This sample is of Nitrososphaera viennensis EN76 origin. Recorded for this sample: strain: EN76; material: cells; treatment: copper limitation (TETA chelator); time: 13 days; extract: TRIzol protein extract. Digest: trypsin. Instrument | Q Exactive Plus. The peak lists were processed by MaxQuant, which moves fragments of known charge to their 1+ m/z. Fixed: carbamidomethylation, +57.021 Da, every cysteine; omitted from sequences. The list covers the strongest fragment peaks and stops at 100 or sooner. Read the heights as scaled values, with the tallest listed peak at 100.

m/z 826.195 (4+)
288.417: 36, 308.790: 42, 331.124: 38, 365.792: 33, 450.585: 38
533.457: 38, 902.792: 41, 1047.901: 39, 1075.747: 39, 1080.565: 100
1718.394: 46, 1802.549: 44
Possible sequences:
- AGSDVAVLDDKNNSVIAVGIAVLGAGLMNRFSK: toss-up, 60%
Ions assigned:
* 1080.565 = y10
* 331.124 = b4